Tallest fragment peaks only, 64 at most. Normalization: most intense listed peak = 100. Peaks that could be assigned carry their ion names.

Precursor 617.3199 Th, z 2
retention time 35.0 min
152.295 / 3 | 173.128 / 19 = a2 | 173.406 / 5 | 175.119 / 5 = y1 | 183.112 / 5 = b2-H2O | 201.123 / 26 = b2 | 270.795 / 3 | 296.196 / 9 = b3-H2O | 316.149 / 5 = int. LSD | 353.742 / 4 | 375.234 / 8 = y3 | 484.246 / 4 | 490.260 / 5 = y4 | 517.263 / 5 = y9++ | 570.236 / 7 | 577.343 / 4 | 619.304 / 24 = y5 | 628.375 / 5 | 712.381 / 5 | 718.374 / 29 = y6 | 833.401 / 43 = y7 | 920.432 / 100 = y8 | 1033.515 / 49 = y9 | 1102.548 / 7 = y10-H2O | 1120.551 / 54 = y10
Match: ISLSDVEDSIR
Reliability: 0.99
Other contenders: none in contention
Elemental formula: C51H88N14O21
Matched intensity: 91%
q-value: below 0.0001
Measured neutral mass: 1232.625 Da

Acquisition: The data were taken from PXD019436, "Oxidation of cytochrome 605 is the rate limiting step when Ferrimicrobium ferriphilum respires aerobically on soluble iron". The analysed material came from Ferrimicrobium acidiphilum DSM 19497. Recorded for this sample: strain: DSM 19497; material: cells. Cleavage enzyme: trypsin. Instrument: Orbitrap Fusion, HCD.